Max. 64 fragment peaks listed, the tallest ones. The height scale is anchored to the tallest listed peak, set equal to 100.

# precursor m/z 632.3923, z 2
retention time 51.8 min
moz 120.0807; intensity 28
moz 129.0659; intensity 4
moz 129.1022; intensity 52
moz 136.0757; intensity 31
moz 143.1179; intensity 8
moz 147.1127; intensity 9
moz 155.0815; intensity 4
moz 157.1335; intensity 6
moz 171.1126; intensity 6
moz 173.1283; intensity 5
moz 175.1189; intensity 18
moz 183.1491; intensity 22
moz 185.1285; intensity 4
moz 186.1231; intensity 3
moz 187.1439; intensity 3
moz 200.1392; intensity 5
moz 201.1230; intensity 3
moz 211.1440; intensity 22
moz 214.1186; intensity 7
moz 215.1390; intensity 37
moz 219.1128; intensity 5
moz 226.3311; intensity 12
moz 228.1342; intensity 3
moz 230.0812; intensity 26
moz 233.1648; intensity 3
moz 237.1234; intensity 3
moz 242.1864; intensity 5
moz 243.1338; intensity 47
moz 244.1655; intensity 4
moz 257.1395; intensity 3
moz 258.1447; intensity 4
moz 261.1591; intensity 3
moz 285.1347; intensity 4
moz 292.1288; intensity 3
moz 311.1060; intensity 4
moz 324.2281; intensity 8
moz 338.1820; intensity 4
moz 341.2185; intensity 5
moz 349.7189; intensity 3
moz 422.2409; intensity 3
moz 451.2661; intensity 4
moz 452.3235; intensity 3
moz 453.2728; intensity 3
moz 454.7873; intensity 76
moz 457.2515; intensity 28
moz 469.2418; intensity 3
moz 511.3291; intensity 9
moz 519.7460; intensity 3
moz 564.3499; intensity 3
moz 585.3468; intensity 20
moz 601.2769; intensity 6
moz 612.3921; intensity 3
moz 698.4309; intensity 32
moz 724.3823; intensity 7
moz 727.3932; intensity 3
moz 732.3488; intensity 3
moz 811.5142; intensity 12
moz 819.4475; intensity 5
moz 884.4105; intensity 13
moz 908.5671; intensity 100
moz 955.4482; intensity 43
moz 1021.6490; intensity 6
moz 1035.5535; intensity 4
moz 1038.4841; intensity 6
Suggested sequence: ELLPIIKPQGR (confident)
Modifications: none | Elemental formula: C58H102N16O15 | Precursor error: -0.8 ppm | Cleavages seen: 7 of 10 | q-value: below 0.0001 | Precursor neutral mass: 1262.770 Da | Order not shown by the fragments: E1-L2, P8-G10
Peak assignments:
175.1189	y1
183.1491	internal-LP-CO
211.1440	internal-LP
215.1390	a2
242.1864	internal-IK
243.1338	b2
324.2281	internal-LLP
349.7189	y6^2
452.3235	internal-PIIK
453.2728	b4
454.7873	y8^2
457.2515	y4
511.3291	y9^2
585.3468	y5
698.4309	y6
811.5142	y7
908.5671	y8
1021.6490	y9
Apparently also in the isolation window: YM[+15.9949]AC[+57.0215]C[+57.0215]LLYR [z=2] - b2 311.1060, y2 338.1820, y3 451.2661, y4 564.3499, y5 724.3823, y6 884.4105, y7 955.4482

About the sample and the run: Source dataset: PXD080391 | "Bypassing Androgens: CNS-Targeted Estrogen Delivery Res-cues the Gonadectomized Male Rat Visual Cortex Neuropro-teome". Organism(s): Rattus norvegicus. Sample details: strain: Brown Norway; material: visual cortex; treatment: orchiectomy. Digestion was done with trypsin. Acquisition was done on Orbitrap Exploris 480.